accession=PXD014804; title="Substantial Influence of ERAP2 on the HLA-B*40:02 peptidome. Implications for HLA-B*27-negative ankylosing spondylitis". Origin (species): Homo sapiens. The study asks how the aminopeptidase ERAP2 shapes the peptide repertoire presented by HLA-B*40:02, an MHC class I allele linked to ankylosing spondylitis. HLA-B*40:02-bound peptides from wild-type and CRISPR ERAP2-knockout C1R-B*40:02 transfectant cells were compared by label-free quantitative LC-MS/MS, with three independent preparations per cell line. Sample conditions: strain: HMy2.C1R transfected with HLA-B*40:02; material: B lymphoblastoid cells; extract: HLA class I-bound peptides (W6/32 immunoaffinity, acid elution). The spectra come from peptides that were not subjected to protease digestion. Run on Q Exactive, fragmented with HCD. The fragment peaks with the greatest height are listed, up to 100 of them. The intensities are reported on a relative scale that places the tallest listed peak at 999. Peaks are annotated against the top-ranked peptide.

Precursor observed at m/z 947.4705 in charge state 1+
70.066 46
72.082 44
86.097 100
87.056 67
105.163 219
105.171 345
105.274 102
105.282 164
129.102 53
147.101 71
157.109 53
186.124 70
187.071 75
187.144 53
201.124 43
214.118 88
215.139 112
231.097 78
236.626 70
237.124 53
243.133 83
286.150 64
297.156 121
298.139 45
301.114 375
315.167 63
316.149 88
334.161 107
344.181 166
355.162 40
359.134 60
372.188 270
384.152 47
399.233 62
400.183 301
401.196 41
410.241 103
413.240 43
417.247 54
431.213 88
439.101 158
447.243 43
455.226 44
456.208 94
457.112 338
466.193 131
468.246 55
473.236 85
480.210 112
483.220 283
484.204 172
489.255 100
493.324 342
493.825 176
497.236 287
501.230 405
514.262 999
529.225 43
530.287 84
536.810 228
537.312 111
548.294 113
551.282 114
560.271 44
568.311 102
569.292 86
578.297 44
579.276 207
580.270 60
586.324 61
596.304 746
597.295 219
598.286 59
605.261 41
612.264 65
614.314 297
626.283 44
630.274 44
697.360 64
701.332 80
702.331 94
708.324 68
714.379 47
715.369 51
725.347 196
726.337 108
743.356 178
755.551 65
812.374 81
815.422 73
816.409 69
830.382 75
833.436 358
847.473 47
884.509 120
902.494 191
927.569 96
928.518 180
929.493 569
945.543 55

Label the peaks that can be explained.
- 72.082: immonium V
- 86.097: immonium L/I
- 87.056: immonium N
- 187.071: b2+
- 297.156: int(NVT-H2O)
- 301.114: b3+
- 315.167: int(NVT)
- 316.149: y3-H2O+
- 334.161: y3+
- 344.181: int(TIE)
- 372.188: a4+
- 400.183: b4+
- 431.213: int(TIES)
- 447.243: y4+
- 473.236: a5+
- 483.220: b5-H2O+
- 484.204: b5-NH3+
- 501.230: b5+
- 530.287: y5-H2O+
- 548.294: y5+
- 586.324: a6+
- 596.304: b6-H2O+
- 614.314: b6+
- 725.347: b7-H2O+
- 726.337: b7-NH3+
- 743.356: b7+
- 812.374: b8-H2O+
- 830.382: b8+

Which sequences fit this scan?
GENVTIESV
Chance of being right: 99%

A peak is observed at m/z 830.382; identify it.
The identity of the m/z 830.382 peak is b8+: the first 8 residues (GENVTIES), charge 1+.

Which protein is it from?
RNA-binding protein FUS (FUS, P35637), residues 293 to 301.

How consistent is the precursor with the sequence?
The computed m/z is 947.4680; the error is therefore +2.6 ppm.